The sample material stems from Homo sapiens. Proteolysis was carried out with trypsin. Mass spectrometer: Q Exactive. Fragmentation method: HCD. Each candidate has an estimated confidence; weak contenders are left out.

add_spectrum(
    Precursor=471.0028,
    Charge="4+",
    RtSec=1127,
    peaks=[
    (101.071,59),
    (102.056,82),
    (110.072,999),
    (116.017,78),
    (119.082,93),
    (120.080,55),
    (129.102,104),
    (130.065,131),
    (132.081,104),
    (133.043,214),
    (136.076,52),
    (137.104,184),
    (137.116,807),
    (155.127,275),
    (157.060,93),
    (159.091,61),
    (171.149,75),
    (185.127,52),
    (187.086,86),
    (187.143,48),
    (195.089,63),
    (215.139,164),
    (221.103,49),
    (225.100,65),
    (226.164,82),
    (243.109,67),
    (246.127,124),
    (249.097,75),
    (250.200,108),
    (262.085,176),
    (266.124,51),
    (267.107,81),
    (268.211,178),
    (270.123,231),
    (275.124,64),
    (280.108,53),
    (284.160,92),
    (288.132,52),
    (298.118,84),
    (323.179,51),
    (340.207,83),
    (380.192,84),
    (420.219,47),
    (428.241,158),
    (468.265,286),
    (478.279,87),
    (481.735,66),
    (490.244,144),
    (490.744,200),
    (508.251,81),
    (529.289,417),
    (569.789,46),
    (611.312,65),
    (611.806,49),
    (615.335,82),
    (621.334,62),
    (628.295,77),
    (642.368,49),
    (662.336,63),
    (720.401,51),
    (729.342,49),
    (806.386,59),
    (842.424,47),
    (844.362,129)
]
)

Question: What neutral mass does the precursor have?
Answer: In daltons, 1879.982, from (m/z − 1.00728) × 4.

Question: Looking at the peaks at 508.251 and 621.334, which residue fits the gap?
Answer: Gap: 113.083 | Match: leucine or isoleucine (L/I) | Residue mass: 113.084

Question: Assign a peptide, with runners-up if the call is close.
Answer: IEHGALVHHSGTITC[Carbamidomethyl]LK[Label:13C(6)15N(2)], probability 99%

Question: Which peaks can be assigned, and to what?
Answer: 102.06 immonium E, 110.07 immonium H, 133.04 immonium C(cam), 137.12 y1-H2O+, 155.13 y1+, 215.14 a2+, 250.20 y2-H2O+, 266.12 int HGA, 268.21 y2+, 380.19 b3+, 428.24 y3+, 490.24 b5-H2O+, 508.25 b5+, 529.29 y4+, 569.79 b11++, 611.31 b12-H2O++, 621.33 b6+, 642.37 y5+, 720.40 b7+